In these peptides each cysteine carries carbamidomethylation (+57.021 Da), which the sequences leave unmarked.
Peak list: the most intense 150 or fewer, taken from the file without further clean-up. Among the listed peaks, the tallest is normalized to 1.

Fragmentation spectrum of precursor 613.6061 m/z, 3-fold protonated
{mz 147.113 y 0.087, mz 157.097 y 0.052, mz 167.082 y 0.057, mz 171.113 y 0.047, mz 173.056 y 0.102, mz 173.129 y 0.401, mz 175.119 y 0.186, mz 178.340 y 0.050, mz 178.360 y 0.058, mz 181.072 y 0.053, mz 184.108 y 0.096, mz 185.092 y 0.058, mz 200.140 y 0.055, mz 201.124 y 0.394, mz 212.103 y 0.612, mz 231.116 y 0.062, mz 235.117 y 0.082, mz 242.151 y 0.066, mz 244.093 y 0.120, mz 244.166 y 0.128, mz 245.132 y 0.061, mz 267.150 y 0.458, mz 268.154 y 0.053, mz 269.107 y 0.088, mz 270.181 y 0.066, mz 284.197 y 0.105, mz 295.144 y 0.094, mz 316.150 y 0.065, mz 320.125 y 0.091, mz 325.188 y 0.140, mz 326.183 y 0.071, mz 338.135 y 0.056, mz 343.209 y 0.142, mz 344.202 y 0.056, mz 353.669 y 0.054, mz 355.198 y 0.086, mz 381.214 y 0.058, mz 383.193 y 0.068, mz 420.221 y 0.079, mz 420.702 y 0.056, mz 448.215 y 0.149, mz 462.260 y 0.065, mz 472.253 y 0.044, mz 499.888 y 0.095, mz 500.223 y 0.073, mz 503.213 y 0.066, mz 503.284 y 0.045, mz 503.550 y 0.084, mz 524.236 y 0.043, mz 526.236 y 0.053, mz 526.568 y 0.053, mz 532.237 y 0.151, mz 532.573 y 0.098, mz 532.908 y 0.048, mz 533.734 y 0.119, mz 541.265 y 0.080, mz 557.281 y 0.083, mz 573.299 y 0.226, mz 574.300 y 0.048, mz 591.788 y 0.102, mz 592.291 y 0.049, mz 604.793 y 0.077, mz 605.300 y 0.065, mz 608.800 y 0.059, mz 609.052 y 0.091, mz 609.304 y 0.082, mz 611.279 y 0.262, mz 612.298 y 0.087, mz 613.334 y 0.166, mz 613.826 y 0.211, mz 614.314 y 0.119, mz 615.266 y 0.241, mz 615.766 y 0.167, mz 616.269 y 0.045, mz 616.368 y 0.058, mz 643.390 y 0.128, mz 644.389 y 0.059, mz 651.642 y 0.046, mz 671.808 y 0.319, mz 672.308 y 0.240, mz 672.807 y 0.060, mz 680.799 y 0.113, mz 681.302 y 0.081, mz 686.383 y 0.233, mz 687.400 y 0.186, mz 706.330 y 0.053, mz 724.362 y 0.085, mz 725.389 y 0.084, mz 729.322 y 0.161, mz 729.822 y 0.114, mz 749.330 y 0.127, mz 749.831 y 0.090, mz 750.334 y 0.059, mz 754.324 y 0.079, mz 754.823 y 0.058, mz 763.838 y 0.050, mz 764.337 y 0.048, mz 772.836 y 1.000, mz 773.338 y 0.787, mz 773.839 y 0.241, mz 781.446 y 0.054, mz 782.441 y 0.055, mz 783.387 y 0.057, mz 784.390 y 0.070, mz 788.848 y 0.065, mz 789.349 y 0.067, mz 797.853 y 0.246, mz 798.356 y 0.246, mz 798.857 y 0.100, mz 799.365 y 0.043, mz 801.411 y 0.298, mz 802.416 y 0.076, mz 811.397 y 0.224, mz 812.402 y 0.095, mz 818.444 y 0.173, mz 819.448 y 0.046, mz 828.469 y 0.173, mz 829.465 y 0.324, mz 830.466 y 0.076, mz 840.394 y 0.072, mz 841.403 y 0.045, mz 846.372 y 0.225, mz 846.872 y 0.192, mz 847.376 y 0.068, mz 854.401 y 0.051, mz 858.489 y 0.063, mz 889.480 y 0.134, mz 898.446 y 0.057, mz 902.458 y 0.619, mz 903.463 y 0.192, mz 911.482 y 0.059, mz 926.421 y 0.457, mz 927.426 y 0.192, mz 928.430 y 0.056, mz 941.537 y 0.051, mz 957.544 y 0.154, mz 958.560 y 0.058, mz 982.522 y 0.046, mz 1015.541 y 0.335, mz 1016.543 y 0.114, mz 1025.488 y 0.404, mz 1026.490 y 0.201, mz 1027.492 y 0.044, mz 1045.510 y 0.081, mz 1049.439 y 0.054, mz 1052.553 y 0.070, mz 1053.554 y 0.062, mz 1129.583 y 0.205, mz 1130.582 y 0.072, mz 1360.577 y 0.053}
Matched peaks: 175.119 y1 +R, 462.260 y3 +MR, 706.330 y5 +ED, 353.669 y5++, 533.734 y9++, 615.266 y10++ +Y, 671.808 y11++ +I, 729.322 y12++ +D, 772.836 y13++ +S, 846.372 y14++ +F, 295.144 b2 +FF, 1049.439 y9-NH3, 763.838 y13-H2O++, 267.150 a2, 316.150 int. SDI, 320.125 int. YSS-H2O, 338.135 int. YSS, 268.154 a2 isotope, 615.766 y10++ isotope, 616.269 y10++ 2nd isotope, 672.308 y11++ isotope, 672.807 y11++ 2nd isotope, 729.822 y12++ isotope, 764.337 y13-H2O++ isotope, 773.338 y13++ isotope, 773.839 y13++ 2nd isotope, 846.872 y14++ isotope, 847.376 y14++ 2nd isotope
Top candidate: FFSDIYSSADEDMRR
Assignment confidence: 99%
Mods: none
Formula: C79H115N21O28S
Calculated mass: 1837.7941 Da
Measured neutral mass: 1837.796 Da
Residues whose order the peaks leave open: S7-D10, E11-D12, M13-R14
Likely interfering peptide: SLVDSLYGTDR (2+), giving 201.124 b2, 448.215 y4, 611.279 y5, 724.362 y6, 811.397 y7, 926.421 y8, 1025.488 y9

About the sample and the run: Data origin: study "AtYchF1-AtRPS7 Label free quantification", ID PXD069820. The origin of the sample is Arabidopsis thaliana. Recorded for this sample: material: whole seedlings; time: 11 days old. Protease used: trypsin. MS2 spectra: HCD, acquired on Orbitrap Fusion Lumos.